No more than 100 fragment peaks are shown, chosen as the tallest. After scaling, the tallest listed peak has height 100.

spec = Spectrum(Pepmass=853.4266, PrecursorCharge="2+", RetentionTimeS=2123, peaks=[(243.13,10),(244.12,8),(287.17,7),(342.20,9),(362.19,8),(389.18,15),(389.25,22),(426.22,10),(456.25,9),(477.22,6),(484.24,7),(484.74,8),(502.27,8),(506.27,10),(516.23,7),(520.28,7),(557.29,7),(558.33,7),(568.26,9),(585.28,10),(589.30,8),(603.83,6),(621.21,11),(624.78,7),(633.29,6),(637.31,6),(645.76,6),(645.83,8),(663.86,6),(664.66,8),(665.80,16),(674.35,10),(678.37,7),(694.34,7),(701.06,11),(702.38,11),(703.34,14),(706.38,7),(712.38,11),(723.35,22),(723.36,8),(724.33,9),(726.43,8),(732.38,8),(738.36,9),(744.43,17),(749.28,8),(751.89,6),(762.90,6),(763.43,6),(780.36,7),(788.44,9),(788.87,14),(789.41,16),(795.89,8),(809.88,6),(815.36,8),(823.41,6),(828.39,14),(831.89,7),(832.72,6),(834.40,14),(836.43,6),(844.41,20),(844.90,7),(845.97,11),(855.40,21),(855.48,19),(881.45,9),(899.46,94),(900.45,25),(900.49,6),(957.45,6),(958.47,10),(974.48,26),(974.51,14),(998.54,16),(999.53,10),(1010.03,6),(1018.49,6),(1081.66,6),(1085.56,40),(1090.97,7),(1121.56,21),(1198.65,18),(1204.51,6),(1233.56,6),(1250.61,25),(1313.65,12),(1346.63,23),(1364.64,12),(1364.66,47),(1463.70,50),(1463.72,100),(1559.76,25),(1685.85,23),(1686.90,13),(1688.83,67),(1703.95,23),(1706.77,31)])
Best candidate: EIVNEFDDNQIKNK (99%)
Chemical formula: C73H116N20O27
Monoisotopic mass: 1704.8319 Da
Mass error: +4.0 ppm
Intensity explained: 28%
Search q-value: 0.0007
Taxon: Chryseobacterium nematophagum
Measured neutral mass: 1704.839 Da
Termini: one end was not made by the enzyme
Stretches of unproven order: E1-I2, N9-Q10
Marked peaks: 1463.72 = y12, 974.48 = y8, 1250.61 = y10, 1559.76 = b13, 1346.63 = y11-H2O, 723.35 = b12^2+, 389.25 = y3, 1121.56 = y9, 844.41 = prec-H2O^2+, 744.43 = y6, 1364.64 = y11, 243.13 = b2, 585.28 = b5, 568.26 = b5-NH3, 342.20 = b3, 456.25 = b4, 723.36 = y12-H2O^2+, 780.36 = b13^2+, 844.90 = prec-NH3^2+, 557.29 = a5, 1233.56 = y10-NH3, 957.45 = y8-NH3, 1204.51 = b10

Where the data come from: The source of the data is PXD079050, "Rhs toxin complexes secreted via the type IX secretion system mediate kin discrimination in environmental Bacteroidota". This sample is of Chryseobacterium nematophagum origin. Sample conditions: material: culture supernatant (secreted proteins); genotype: wild type; time: overnight culture; extract: TCA precipitation. Digestion enzyme: trypsin. Analysis was carried out on timsTOF HT.